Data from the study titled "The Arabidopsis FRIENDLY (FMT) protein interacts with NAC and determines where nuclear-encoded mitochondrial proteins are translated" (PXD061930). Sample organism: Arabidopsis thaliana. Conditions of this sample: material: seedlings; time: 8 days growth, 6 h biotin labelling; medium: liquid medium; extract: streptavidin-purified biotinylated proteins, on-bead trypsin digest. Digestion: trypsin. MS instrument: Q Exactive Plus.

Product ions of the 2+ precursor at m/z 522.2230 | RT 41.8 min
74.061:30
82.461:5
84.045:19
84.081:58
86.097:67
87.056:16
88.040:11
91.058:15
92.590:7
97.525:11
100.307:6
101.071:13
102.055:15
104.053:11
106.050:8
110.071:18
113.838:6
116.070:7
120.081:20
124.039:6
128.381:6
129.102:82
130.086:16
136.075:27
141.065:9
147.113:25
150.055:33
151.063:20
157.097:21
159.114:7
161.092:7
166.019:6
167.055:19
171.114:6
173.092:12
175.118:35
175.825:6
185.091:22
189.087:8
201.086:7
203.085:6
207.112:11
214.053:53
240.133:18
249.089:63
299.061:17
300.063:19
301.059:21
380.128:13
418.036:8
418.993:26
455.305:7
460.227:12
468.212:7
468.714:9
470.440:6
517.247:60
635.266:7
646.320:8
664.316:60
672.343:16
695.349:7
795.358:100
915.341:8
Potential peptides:
1) TM[Oxidation]MFGGNNR - 99%
PTMs: oxidation on M2; Error: -0.9 ppm; Share of listed intensity explained: 34%; Cleavages seen: 5 of 8; Precursor neutral mass: 1042.431 Da; Order taken from the database: T1-M2, G6-N8
Explained peaks:
74.061:30 <a1>
82.461:5 <?>
84.045:19 <?>
84.081:58 <?>
86.097:67 <?>
87.056:16 <imm. N>
88.040:11 <?>
91.058:15 <?>
92.590:7 <?>
97.525:11 <?>
100.307:6 <?>
101.071:13 <?>
102.055:15 <?>
104.053:11 <imm. M>
106.050:8 <?>
110.071:18 <?>
113.838:6 <?>
116.070:7 <?>
120.081:20 <imm. F>
124.039:6 <?>
128.381:6 <?>
129.102:82 <?>
130.086:16 <?>
136.075:27 <?>
141.065:9 <?>
147.113:25 <?>
150.055:33 <?>
151.063:20 <?>
157.097:21 <?>
159.114:7 <?>
161.092:7 <?>
166.019:6 <?>
167.055:19 <?>
171.114:6 <?>
173.092:12 <?>
175.118:35 <y1>
175.825:6 <?>
185.091:22 <b2-CH4SO>
189.087:8 <?>
201.086:7 <?>
203.085:6 <?>
207.112:11 <?>
214.053:53 <?>
240.133:18 <?>
249.089:63 <b2>
299.061:17 <?>
300.063:19 <?>
301.059:21 <?>
380.128:13 <b3>
418.036:8 <?>
418.993:26 <?>
455.305:7 <?>
460.227:12 <y4>
468.212:7 <?>
468.714:9 <?>
470.440:6 <?>
517.247:60 <y5>
635.266:7 <?>
646.320:8 <?>
664.316:60 <y6>
672.343:16 <?>
695.349:7 <?>
795.358:100 <y7>
915.341:8 <?>